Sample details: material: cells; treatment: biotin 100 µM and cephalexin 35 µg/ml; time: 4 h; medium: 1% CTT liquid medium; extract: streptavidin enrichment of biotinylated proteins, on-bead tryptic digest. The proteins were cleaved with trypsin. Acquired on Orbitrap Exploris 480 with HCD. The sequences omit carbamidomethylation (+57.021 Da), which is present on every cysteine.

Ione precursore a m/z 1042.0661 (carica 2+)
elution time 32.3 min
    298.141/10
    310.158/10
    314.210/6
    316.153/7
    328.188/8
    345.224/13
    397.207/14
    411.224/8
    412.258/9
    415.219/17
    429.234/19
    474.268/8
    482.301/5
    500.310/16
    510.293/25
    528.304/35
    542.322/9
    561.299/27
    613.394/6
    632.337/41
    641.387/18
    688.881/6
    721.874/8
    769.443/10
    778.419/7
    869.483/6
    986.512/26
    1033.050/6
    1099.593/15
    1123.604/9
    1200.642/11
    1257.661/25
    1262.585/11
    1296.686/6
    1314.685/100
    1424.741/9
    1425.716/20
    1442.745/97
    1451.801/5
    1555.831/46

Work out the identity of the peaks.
{"345.224": "y3", "474.268": "y4", "561.299": "y5", "632.337": "y6", "986.512": "y7", "1099.593": "y8", "1200.642": "y9", "1257.661": "y10", "1314.685": "y11", "1442.745": "y12", "721.874": "y12^2", "1555.831": "y13", "778.419": "y13^2", "328.188": "b3", "415.219": "b4", "528.304": "b5", "641.387": "b6", "769.443": "b7", "1451.801": "b12", "1296.686": "y11-H2O", "1424.741": "y12-H2O", "1425.716": "y12-NH3", "397.207": "b4-H2O", "510.293": "b5-H2O", "500.310": "a5", "613.394": "a6", "298.141": "internal-DSL-H2O", "314.210": "internal-SLI", "316.153": "internal-DSL", "412.258": "internal-LIQG", "429.234": "internal-DSLI"}

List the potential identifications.
LVDSLIQGGTLK[+226.0776]ASELGR
Estimated probability: 0.90
Alternative assignments: nothing close

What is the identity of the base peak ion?
At m/z 1314.685: y11, corresponding to the last 11 residues (GGTLKASELGR), charge 1+.